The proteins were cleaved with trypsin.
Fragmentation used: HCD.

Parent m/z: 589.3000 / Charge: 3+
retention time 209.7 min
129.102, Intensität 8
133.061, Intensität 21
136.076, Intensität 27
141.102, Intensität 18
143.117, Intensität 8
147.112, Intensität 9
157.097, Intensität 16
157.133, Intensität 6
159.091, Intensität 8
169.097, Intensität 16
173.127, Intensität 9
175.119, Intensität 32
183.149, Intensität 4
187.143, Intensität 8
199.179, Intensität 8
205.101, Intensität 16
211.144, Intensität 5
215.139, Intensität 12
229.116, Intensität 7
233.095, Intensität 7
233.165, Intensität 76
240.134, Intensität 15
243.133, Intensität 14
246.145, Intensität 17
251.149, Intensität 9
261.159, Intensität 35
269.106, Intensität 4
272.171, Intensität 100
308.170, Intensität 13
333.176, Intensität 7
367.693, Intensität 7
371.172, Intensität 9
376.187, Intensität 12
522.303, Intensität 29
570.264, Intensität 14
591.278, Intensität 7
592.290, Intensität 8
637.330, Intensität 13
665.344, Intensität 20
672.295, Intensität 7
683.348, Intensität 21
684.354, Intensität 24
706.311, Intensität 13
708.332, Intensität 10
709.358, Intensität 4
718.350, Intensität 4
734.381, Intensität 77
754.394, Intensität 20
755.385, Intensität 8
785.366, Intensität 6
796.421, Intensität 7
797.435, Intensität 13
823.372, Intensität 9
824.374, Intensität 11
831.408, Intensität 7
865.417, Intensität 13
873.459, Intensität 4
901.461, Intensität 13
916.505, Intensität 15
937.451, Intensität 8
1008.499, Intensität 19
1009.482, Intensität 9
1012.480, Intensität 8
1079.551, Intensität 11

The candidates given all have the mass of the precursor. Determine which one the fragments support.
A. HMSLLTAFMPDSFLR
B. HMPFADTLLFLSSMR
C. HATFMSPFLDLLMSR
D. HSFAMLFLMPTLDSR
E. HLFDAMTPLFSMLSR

A fits best.

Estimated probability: 98%
Assignments:
ion	m/z
y1	175.119
y4	522.303
y5	637.330
y6	734.381
y6++	367.693
y7	865.417
y8	1012.480
b2	269.106
b6	683.348
b7	754.394
b8	901.461
b6-H2O	665.344
b6-H2O++	333.176
a8	873.459